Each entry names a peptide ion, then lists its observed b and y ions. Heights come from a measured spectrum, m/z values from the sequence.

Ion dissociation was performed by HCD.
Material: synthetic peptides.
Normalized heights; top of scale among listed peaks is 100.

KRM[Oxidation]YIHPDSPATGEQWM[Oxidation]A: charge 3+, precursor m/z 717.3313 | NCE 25
237.090 : 41 [y(2)]
423.170 : 18 [y(3)]
423.226 : 7 [b(6)++]
529.266 : 4 [b(8)++]
551.228 : 3 [y(4)]
572.782 : 2 [b(9)++]
656.827 : 13 [b(11)++]
707.351 : 8 [b(12)++]
735.862 : 7 [b(13)++]
800.383 : 25 [b(14)++]
845.445 : 8 [b(6)]
864.412 : 100 [b(15)++]
957.452 : 37 [b(16)++]
1057.525 : 2 [b(8)]

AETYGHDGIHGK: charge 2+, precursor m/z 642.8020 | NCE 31
147.113 : 7 [y(1)]
201.087 : 78 [b(2)]
204.134 : 68 [y(2)]
302.135 : 45 [b(3)]
341.193 : 60 [y(3)]
382.196 : 22 [y(7)++]
410.707 : 26 [y(8)++]
454.277 : 4 [y(4)]
492.238 : 44 [y(9)++]
511.299 : 39 [y(5)]
522.219 : 2 [b(5)]
541.239 : 11 [b(10)++]
542.762 : 100 [y(10)++]
569.749 : 10 [b(11)++]
607.283 : 18 [y(11)++]
626.326 : 37 [y(6)]
659.278 : 10 [b(6)]
763.385 : 37 [y(7)]
774.305 : 19 [b(7)]
820.406 : 96 [y(8)]
831.327 : 13 [b(8)]
944.411 : 34 [b(9)]
983.469 : 43 [y(9)]
1081.470 : 24 [b(10)]
1084.517 : 43 [y(10)]
1138.491 : 5 [b(11)]
1213.560 : 1 [y(11)]

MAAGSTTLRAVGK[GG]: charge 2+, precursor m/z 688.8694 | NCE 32
203.085 : 77 [b(2)]
261.156 : 39 [y(1)]
274.122 : 30 [b(3)]
318.177 : 88 [y(2)]
331.143 : 7 [b(4)]
417.246 : 9 [y(3)]
488.283 : 6 [y(4)]
523.801 : 6 [y(9)++]
552.312 : 6 [y(10)++]
587.831 : 18 [y(11)++]
644.384 : 28 [y(5)]
757.468 : 34 [y(6)]
858.516 : 61 [y(7)]
889.456 : 10 [b(9)]
959.563 : 63 [y(8)]
1046.595 : 50 [y(9)]
1059.562 : 52 [b(11)]
1103.617 : 100 [y(10)]
1116.583 : 20 [b(12)]
1174.654 : 95 [y(11)]
1245.691 : 23 [y(12)]